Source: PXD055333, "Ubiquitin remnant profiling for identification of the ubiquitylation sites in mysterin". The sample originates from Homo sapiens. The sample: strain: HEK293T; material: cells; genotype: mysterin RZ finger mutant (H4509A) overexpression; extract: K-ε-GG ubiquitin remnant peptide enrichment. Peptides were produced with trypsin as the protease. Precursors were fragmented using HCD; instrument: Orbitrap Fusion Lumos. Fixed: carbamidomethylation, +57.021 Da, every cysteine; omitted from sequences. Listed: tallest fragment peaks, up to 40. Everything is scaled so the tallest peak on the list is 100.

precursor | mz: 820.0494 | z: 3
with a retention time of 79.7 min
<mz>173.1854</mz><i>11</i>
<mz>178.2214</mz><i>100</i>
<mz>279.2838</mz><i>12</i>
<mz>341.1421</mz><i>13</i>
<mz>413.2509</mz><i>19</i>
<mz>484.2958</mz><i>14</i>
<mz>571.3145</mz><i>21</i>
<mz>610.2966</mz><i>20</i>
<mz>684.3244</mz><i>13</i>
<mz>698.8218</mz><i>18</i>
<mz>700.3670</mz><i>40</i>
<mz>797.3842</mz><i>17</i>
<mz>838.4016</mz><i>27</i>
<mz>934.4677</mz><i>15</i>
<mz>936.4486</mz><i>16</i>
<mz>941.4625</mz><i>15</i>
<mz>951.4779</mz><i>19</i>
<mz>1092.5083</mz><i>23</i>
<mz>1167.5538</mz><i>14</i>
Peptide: K[+114.0429]PGMFFNPEESELDLTYGNR (0.90)
PTMs: a diglycine remnant of ubiquitin on K1 | Error: -0.3 ppm | Residues whose order the peaks leave open: K1-N7, P8-E10, S11-E12, D14-L15, T16-R20
Peak annotations:
610.2966 y5
838.4016 y7
951.4779 y8
1167.5538 y10
936.4486 b7
934.4677 y8-NH3
341.1421 int(NPE)